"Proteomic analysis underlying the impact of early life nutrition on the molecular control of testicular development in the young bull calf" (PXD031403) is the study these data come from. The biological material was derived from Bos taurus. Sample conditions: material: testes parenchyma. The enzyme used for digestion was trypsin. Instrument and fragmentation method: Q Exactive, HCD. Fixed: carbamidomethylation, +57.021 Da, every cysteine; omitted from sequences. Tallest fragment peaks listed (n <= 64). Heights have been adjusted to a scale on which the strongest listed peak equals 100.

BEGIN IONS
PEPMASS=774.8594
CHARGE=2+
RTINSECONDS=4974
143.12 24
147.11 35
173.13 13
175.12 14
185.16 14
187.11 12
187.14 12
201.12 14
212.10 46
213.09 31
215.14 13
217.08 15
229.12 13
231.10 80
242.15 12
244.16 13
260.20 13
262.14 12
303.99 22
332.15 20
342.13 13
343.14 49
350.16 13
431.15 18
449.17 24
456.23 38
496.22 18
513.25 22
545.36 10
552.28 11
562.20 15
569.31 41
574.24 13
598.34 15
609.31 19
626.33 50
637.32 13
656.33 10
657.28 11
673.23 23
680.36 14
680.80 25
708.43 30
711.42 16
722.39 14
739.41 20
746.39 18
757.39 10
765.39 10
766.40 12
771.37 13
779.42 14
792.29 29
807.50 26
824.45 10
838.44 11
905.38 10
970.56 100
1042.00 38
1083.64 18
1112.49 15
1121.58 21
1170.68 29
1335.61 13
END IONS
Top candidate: GIPNMLLSDEETET (prob. 90%)
Calculated mass: 1547.7025 Da; Share of listed intensity explained: 35%; Backbone bonds with an ion: 4 of 13; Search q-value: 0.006; Protein: Multifunctional methyltransferase subunit TRM112-like protein (TRMT112, Q2KIA2); Location: 112-125; Organism: Bos taurus; Neutral mass: 1547.704 Da
Marked peaks:
* 143.12 = a2
* 231.10 = y2-H2O
* 332.15 = y3-H2O
* 343.14 = internal-PNM
* 350.16 = y3
* 456.23 = internal-IPNM
* 496.22 = b5-NH3
* 513.25 = b5
* 569.31 = internal-PNMLL
* 598.34 = a6
* 609.31 = b6-NH3
* 626.33 = b6
* 711.42 = a7
* 722.39 = b7-NH3
* 739.41 = b7
* 792.29 = y7-H2O
* 905.38 = y8-H2O